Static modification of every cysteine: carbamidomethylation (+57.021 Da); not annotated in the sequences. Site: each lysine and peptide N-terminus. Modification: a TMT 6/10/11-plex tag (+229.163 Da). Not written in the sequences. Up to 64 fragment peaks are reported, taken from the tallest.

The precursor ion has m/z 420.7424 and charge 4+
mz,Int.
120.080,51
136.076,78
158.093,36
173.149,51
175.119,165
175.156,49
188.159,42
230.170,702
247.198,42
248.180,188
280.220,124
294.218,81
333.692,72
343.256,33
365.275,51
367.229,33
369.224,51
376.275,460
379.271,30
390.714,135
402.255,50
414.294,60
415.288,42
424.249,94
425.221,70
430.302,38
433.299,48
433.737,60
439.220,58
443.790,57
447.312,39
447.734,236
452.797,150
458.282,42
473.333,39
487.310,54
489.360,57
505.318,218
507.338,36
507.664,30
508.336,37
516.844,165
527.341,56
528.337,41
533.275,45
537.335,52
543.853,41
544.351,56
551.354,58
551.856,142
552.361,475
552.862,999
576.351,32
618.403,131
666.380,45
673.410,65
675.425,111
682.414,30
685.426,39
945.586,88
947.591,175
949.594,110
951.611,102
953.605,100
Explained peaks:
- 376.275: y1 +K
- 505.318: y2 +E
- 618.403: y3 +L
- 424.249: b2 +GH
- 537.335: b3 +L
- 666.380: b4 +E
- 333.692: b4(2+)
- 390.714: b5(2+) +N
- 447.734: b6(2+) +N
- 487.310: y2-H2O
- 439.220: b6-NH3(2+)
- 230.170: whole tag
Best hit: GHLENNPALEK (99%)
Modifications: only the fixed ones
Calculated monoisotopic mass: 1678.9408 Da
Mass error: -0.2 ppm
Share of listed intensity explained: 32%
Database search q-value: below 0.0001

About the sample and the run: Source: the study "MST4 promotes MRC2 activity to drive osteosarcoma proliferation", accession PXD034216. Sample source (organism): Homo sapiens. Recorded for this sample: strain: SaOS-2; material: osteosarcoma cells; tmt mix: MST4 overexpression and empty vector control, three replicates each. Proteolysis: trypsin. MS instrument: Orbitrap Fusion | fragmentation: HCD.